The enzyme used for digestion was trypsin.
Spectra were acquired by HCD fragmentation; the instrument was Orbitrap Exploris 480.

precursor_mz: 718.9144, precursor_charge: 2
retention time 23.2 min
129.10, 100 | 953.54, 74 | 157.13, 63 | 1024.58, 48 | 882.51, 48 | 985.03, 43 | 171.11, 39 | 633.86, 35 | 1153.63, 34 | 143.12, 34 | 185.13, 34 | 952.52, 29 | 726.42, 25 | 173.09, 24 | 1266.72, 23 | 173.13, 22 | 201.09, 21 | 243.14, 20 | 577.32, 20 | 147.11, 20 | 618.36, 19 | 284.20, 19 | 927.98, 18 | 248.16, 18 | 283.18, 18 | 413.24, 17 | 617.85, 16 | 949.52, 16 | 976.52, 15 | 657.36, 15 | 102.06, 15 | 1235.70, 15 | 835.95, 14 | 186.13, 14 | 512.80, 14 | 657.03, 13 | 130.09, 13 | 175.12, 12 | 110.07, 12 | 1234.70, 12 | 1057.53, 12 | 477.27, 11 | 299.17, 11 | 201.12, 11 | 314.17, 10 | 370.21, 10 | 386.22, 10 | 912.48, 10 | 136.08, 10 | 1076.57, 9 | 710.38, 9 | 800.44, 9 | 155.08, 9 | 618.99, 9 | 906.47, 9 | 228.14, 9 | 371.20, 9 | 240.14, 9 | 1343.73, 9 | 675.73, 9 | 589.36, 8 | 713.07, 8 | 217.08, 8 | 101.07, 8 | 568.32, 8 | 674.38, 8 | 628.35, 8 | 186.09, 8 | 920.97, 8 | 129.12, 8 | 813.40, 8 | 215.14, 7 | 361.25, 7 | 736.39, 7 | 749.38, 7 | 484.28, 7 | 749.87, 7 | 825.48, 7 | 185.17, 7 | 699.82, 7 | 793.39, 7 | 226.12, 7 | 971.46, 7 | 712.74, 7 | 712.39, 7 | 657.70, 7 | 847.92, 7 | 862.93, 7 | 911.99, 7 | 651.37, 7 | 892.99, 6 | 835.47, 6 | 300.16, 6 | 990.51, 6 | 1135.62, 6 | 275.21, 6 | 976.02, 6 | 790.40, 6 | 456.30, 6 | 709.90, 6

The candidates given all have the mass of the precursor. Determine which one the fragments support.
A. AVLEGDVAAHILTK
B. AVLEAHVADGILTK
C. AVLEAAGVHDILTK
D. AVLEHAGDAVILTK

The peptide is AVLEAAGVHDILTK (C).

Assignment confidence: secure, 99%
Matched peaks: 129.10 is y1-H2O | 953.54 is y9 | 1024.58 is y10 | 882.51 is y8 | 171.11 is b2 | 633.86 is y12++ | 1153.63 is y11 | 143.12 is a2 | 726.42 is y6 | 1266.72 is y12 | 577.32 is y11++ | 147.11 is y1 | 284.20 is b3 | 248.16 is y2 | 413.24 is b4 | 102.06 is imm E | 512.80 is y10++ | 130.09 is y1-NH3 | 110.07 is imm H | 477.27 is y9++ | 299.17 is AAGV internal | 314.17 is LEA internal | 1076.57 is b11 | 228.14 is AGV internal | 589.36 is y5 | 568.32 is y11-H2O++ | 674.38 is y13-H2O++ | 361.25 is y3 | 484.28 is b5 | 825.48 is y7 | 1135.62 is y11-H2O | 709.90 is p-H2O++